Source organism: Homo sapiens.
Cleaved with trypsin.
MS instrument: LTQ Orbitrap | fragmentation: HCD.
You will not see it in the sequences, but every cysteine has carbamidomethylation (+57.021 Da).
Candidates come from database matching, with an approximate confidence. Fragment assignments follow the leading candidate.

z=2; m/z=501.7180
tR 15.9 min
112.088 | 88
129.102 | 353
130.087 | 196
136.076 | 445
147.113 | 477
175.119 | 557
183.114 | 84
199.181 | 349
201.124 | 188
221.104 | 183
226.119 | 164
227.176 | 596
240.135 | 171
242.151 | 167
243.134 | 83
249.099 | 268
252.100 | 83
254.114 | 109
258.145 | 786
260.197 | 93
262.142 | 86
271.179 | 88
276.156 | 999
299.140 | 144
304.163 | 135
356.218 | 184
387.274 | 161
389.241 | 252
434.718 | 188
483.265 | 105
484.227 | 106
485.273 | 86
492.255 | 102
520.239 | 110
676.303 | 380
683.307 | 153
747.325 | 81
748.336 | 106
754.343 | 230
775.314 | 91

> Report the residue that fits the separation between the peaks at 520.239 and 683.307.
The separation is 163.068, consistent with tyrosine (Y) at residue mass 163.063.

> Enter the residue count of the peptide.
A total of 8 residues.

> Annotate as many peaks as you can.
- 175.119: y1 +R
- 304.163: y2 +E
- 520.239: y4 +SE
- 683.307: y5 +Y
- 754.343: y6 +A
- 249.099: b2 +[Gln->pyro-Glu]-QH
- 221.104: a2
- 112.088: imm(R-17)
- 136.076: imm(Y)

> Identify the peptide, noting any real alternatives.
[Gln->pyro-Glu]-QHAYSEER, 99%